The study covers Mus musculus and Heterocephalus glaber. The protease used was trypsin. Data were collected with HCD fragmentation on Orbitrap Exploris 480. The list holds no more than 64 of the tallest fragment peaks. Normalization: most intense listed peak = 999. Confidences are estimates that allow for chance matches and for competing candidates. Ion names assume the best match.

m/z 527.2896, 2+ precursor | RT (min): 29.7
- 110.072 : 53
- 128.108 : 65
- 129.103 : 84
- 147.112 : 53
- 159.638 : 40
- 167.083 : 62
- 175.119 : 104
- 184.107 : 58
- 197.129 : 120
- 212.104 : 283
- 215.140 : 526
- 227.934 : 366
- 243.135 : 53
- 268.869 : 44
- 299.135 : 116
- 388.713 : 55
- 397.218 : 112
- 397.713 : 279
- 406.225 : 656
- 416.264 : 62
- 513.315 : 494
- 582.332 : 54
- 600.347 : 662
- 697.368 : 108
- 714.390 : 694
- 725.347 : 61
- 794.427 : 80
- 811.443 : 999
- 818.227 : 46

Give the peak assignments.
175.119 y1 +R | 416.264 y3 +LQ | 513.315 y4 +P | 600.347 y5 +S | 714.390 y6 +N | 811.443 y7 +P | 406.225 y7++ | 243.135 b2 +EL | 582.332 y5-H2O | 697.368 y6-NH3 | 397.218 y7-H2O++ | 397.713 y7-NH3++ | 215.140 a2 | 184.107 internal PN-CO | 212.104 internal PN | 299.135 internal PNS

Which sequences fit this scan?
1. ELPNSPLQR [99%]

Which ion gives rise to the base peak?
The peak at m/z 811.443 belongs to y7, i.e. the last 7 residues (PNSPLQR), charge 1+.

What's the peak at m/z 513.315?
That's y4 at m/z 513.315, in other words the last 4 residues (PLQR), charge 1+.